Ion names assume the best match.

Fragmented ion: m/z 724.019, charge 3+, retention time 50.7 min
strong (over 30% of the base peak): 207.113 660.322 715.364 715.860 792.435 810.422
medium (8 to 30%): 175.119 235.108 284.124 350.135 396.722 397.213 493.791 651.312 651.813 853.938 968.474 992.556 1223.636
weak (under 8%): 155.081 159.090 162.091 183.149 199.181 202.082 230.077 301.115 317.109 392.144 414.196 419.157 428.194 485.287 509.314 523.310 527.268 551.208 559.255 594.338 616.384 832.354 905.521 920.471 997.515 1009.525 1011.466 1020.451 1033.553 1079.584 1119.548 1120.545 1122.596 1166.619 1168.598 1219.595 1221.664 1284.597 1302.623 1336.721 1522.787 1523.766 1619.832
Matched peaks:
m/z 175.119: y1 +R
m/z 594.338: y5
m/z 792.435: y7 +PT
m/z 396.722: y7 2+
m/z 905.521: y8 +L
m/z 992.556: y9 +S
m/z 1079.584: y10 +S
m/z 1166.619: y11 +S
m/z 1223.636: y12 +G
m/z 1336.721: y13 +L
m/z 1522.787: y15 +GE
m/z 1619.832: y16 +P
m/z 810.422: y16 2+
m/z 853.938: y17 2+ +S
m/z 968.474: y19 2+ +DN
m/z 235.108: b2 +SF
m/z 350.135: b3 +D
m/z 551.208: b5 +NS
m/z 207.113: a2
m/z 155.081: internal PG
m/z 202.082: internal NS
m/z 230.077: internal DN
m/z 284.124: internal PGE
m/z 317.109: internal DNS
Match: SFDNSPGELGSSSLPTAGYKR (confidence 99%)
Mods: none | Chemical formula: C93H144N26O34 | Bonds covered: 14 of 20 | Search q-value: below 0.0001 | Source protein: Protein AF-10 (Mllt10, O54826) | Position in protein: 432-452 | Taxon: Mus musculus | Stretches of unproven order: S1-F2, G7-E8, P15-T16, A17-K20

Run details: organism=Mus musculus. Conditions of this sample: material: nuclear extract; extract: GFP-trap immunoprecipitate. Cleavage enzyme: trypsin. Acquired on Q Exactive HF-X with HCD.